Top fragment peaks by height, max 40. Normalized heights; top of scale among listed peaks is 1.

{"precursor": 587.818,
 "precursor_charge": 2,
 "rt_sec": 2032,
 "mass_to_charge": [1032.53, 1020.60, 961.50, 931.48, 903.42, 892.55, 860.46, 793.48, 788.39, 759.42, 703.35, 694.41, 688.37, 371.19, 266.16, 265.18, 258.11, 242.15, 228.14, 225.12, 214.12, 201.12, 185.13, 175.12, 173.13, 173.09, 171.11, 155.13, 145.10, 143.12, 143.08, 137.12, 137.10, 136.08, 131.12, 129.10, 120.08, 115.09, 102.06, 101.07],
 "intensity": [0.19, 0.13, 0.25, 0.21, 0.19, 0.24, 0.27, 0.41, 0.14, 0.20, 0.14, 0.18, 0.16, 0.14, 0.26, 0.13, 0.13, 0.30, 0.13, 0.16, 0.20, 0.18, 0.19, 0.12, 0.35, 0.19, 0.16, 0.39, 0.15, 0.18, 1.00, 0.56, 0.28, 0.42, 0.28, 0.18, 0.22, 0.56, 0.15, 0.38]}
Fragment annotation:
m/z 155.13: y1
m/z 688.37: y5
m/z 759.42: y6
m/z 860.46: y7
m/z 961.50: y8
m/z 1032.53: y9
m/z 143.08: b2
m/z 214.12: b3
m/z 137.12: y1-H2O
m/z 115.09: a2
m/z 101.07: immonium Q
m/z 102.06: immonium E
m/z 136.08: immonium Y
Putative IDs:
1. AAATTAQEYLK(+8), confident
Modifications: a heavy SILAC label on K11
Molecular formula: C45[13C]6H83N11[15N]2O18
Backbone bonds with an ion: 6 of 10
Residues the ladder does not order: Q7-L10

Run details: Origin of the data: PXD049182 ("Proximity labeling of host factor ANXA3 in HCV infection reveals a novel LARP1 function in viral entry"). Experimental condition: organism: Homo sapiens; hepatitis C virus; strain: Huh7.5; material: cell lysate streptavidin pull-down; extract: biotinylated proteins, streptavidin enrichment, in-gel trypsin digest. The protein sample was treated with trypsin for digestion. Fragmentation was carried out by HCD, with Q Exactive as the instrument.